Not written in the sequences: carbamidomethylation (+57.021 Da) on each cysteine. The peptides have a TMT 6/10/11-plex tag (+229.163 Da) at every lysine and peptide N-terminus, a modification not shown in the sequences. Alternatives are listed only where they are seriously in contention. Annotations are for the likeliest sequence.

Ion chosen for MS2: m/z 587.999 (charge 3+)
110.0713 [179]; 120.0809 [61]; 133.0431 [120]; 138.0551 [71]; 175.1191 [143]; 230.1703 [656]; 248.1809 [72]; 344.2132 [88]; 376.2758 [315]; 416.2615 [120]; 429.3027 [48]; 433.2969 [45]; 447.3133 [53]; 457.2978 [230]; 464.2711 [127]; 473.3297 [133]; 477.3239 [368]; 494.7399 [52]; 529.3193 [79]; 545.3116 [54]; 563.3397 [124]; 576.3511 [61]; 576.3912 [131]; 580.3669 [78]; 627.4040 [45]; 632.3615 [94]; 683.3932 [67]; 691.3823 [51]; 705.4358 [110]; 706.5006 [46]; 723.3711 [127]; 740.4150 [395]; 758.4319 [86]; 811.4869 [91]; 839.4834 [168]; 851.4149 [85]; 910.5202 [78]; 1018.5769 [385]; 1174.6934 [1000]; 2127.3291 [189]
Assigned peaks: 376.28 [y1], 477.32 [y2], 576.39 [y3], 705.44 [y4], 344.21 [b1], 457.30 [b2], 683.39 [b4], 740.42 [b5], 839.48 [b6], 910.52 [b7], 429.30 [a2], 811.49 [a6], 230.17 [cleaved tag]
Matches:
#1 NLPEGVAM(ox)EVTK (99%)
Explained intensity: 43%
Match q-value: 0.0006
Neutral mass: 1760.975 Da
Stretches of unproven order: P3-E4

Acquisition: The sample derives from Homo sapiens. The sample: material: esophageal biopsy; multiplexed: Barrett's esophagus, paired adjacent normal and non-Barrett's control biopsies. Digestion protease: trypsin. Which instrument? Q Exactive HF-X. The peak lists were processed by MaxQuant, which moves fragments of known charge to their 1+ m/z.